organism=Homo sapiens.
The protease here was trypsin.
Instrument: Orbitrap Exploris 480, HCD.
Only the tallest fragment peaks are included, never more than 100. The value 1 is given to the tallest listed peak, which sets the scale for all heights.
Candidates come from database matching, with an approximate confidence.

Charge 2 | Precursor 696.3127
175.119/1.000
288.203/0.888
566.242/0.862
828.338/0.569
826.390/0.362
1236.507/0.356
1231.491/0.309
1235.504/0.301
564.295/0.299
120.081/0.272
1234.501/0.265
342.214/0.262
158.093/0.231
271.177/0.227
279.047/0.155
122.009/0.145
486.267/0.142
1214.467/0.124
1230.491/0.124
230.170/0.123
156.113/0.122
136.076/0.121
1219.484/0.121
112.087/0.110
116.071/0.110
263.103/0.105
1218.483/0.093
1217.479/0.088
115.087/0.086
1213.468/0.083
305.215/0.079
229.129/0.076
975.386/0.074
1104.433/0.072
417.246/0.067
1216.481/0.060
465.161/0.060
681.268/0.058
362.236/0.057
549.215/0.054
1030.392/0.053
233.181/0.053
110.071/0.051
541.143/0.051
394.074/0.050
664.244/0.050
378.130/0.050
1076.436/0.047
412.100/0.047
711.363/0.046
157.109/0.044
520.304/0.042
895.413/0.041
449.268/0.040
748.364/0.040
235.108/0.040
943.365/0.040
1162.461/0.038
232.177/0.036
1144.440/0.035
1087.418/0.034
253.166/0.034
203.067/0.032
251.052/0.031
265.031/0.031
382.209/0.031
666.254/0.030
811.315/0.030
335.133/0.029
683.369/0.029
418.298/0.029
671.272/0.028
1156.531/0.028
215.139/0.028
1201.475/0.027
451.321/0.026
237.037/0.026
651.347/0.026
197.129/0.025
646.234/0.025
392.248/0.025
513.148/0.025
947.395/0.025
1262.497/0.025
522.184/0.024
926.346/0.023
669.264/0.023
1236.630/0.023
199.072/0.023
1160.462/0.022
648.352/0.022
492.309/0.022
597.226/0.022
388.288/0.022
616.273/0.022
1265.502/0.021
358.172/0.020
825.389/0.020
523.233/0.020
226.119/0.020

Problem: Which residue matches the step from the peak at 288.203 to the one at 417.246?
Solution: Taking the difference yields 129.043, in agreement with glutamate (E), residue mass 129.043.

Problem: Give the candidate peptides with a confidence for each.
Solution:
1. [TMTpro]-GSDFDC[Methylthio]ELR	0.99

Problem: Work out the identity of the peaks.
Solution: immonium R-NH3 (112.087); immonium F (120.081); y1-H2O (157.109); y1-NH3 (158.093); y1 (175.119); internal SD (203.067); internal DF-CO (235.108); internal DC[Methylthio]-CO (237.037); internal C[Methylthio]E-CO (251.052); internal DF (263.103); internal DC[Methylthio] (265.031); y2-NH3 (271.177); internal C[Methylthio]E (279.047); y2 (288.203); cleaved tag (305.215); b1 (362.236); internal DFD (378.130); internal DC[Methylthio]E (394.074); internal FDC[Methylthio] (412.100); y3 (417.246); b2 (449.268); internal SDFD (465.161); internal FDC[Methylthio]E (541.143); y4-NH3 (549.215); b3 (564.295); y4 (566.242); y5-NH3 (664.244); y5 (681.268); a4 (683.369); b4 (711.363); y6-NH3 (811.315); b5 (826.390); y6 (828.338); y7-NH3 (926.346); y7 (943.365); a6 (947.395); b6 (975.386); y8 (1030.392); a7 (1076.436); b7 (1104.433)

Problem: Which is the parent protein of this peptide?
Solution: Heterogeneous nuclear ribonucleoprotein K (HNRNPK, P61978), residues 140 to 148.

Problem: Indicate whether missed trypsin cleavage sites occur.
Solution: No missed cleavages.

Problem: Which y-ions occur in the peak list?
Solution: y1, y2, y3, y4, y5, y6, y7 and y8.

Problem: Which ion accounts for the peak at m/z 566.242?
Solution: m/z 566.242 corresponds to y4, i.e. the last 4 residues (CELR), charge 1+.